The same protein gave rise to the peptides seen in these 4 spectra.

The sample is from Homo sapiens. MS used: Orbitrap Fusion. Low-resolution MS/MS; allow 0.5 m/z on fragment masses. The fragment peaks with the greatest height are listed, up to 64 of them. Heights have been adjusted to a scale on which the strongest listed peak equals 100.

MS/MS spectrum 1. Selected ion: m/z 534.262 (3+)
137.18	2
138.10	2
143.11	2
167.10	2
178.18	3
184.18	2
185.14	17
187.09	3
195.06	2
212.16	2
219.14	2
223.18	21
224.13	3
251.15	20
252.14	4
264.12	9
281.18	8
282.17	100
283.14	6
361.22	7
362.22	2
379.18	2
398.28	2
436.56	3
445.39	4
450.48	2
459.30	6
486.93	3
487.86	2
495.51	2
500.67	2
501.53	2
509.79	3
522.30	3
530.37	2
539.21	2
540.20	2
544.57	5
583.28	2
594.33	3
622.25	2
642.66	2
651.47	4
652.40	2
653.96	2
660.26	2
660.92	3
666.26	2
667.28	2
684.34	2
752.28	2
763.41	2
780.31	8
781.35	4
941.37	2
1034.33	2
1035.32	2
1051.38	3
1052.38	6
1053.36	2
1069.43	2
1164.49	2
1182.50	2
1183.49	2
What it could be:
1) HLQTGENHTSVDPR(+10.01): 99%
Fragment assignments: 167.10 = y1-H2O; 185.14 = y1; 223.18 = a2; 251.15 = b2; 264.12 = y2-H2O; 282.17 = y2; 361.22 = b3-H2O; 362.22 = b3-H2O isotope; 509.79 = b9++; 583.28 = y5; 660.26 = b12++; 684.34 = y6; 780.31 = b7; 781.35 = b7 isotope

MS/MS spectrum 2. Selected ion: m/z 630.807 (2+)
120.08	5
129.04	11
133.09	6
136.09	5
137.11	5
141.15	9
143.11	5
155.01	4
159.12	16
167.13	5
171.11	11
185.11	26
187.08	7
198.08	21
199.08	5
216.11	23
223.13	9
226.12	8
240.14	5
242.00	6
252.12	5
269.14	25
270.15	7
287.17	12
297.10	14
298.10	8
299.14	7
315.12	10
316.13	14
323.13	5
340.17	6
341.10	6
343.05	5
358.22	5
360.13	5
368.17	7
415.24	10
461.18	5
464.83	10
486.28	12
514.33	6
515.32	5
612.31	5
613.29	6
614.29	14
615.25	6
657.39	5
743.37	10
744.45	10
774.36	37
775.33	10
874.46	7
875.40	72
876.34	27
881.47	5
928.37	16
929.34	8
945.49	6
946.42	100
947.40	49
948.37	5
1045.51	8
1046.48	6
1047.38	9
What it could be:
1) AGSVATC(+57.02)QAVMR(+10.01): 99%
Fragment assignments: 129.04 = b2; 167.13 = y1-H2O; 185.11 = y1; 198.08 = b3-H2O; 216.11 = b3; 287.17 = a4; 297.10 = b4-H2O; 315.12 = b4; 316.13 = y2; 358.22 = a5; 368.17 = b5-H2O; 415.24 = y3; 464.83 = y8-H2O++; 486.28 = y4; 614.29 = y5; 615.25 = y5 isotope; 774.36 = y6; 775.33 = b8; 875.40 = y7; 876.34 = y7 isotope; 928.37 = b10-NH3; 945.49 = b10; 946.42 = y8; 947.40 = y8 isotope; 1045.51 = y9; 1046.48 = y9 isotope

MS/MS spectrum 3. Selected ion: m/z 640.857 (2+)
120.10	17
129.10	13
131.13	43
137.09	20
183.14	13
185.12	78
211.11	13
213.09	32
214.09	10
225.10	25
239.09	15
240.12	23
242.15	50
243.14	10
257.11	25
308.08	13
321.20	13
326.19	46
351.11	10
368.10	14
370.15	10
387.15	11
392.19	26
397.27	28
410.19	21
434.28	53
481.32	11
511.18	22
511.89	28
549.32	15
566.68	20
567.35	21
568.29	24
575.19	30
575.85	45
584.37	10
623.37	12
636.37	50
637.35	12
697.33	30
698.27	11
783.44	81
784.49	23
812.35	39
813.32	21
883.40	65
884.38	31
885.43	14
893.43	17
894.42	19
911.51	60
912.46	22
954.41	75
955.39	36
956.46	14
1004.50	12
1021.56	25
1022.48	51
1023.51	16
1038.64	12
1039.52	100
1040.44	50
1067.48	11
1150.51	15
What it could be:
1) IQQQFSDLK(+8.01)R(+10.01): 99%
Fragment assignments: 120.10 = Imm-F; 185.12 = y1; 225.10 = b2-NH3; 242.15 = b2; 321.20 = y2; 370.15 = b3; 392.19 = y6++; 434.28 = y3; 481.32 = b4-NH3; 549.32 = y4; 584.37 = y9++; 636.37 = y5; 637.35 = y5 isotope; 783.44 = y6; 784.49 = y6 isotope; 894.42 = y7-NH3; 911.51 = y7; 912.46 = y7 isotope; 1021.56 = y8-H2O; 1039.52 = y8; 1040.44 = y8 isotope

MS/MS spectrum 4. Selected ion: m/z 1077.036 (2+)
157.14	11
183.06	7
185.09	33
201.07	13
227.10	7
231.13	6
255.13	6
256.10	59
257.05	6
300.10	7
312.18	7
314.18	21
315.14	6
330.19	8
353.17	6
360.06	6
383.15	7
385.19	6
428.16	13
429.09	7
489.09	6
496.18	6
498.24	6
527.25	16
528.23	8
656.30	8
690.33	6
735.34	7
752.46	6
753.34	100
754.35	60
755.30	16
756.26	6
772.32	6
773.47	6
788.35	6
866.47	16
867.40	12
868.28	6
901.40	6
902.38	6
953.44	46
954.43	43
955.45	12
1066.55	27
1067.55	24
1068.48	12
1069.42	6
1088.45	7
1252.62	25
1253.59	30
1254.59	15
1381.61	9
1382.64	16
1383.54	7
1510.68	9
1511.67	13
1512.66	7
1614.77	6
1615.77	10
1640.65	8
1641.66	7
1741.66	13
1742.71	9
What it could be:
1) LAEVTEEEWLSIPEVGDAR(+10.01): 99%
Fragment assignments: 157.14 = a2; 185.09 = y1 or b2; 256.10 = y2; 314.18 = b3; 353.17 = y3-H2O; 385.19 = a4; 428.16 = y4; 496.18 = b5-H2O; 527.25 = y5; 528.23 = y5 isotope; 656.30 = y6; 735.34 = y7-H2O; 753.34 = y7; 754.35 = y7 isotope; 772.32 = b7; 866.47 = y8; 901.40 = b8; 953.44 = y9; 1066.55 = y10; 1252.62 = y11; 1381.61 = y12; 1382.64 = b12-H2O; 1383.54 = b12-H2O isotope; 1510.68 = y13

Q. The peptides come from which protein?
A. Pre-mRNA-processing factor 6 (PRPF6, O94906).

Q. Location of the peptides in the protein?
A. IQQQFSDLKR (138-147), LAEVTEEEWLSIPEVGDAR (149-167), HLQTGENHTSVDPR (190-203), AGSVATCQAVMR (516-527).

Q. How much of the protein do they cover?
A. 55 of 941 amino acid residues (6%).